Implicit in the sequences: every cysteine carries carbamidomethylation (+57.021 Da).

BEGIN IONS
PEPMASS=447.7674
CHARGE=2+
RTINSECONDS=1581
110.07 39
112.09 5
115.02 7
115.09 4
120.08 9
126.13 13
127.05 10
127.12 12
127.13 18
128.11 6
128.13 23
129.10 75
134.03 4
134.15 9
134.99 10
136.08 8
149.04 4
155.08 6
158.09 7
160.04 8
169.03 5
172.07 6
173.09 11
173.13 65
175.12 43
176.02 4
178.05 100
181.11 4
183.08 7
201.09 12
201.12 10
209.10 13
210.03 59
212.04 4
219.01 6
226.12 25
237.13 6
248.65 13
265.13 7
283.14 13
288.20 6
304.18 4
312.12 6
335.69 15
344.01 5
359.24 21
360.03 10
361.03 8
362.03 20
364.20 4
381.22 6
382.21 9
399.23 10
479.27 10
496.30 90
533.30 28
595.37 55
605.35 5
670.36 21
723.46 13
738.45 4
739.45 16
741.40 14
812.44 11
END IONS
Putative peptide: GNKVHAIR 0.99
Modifications: none
Elemental formula: C38H67N15O10
Calculated mass: 893.5195 Da
Error: +0.8 ppm
Protein's organism: Mus musculus
Measured neutral mass: 893.520 Da
Termini: one end was not made by the enzyme
Stretches of unproven order: G1-N2
What each peak is: 175.12 y1; 288.20 y2; 359.24 y3; 496.30 y4; 248.65 y4 2+; 595.37 y5; 723.46 y6; 172.07 b2; 399.23 b4; 158.09 y1-NH3; 479.27 y4-NH3; 283.14 b3-NH3; 381.22 b4-H2O; 382.21 b4-NH3; 110.07 imm H; 112.09 imm R-NH3

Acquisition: Species listed for the study: Acyrthosiphon pisum and Mus musculus. The sample: material: tissue membrane protein fraction (pooled TMT mix of six tissues); tmt channels: kidney, heart, brain, liver, brown adipose tissue, white adipose tissue (2 replicates each), tissue mixture; extract: SDC-ACE enriched de-palmitoylated peptides; method: TMTpro labelling, high pH RP fractionation, Orbitrap Exploris 480, HCD; fraction: high pH fraction 03. Digestion enzyme: trypsin. Fragmentation type: HCD.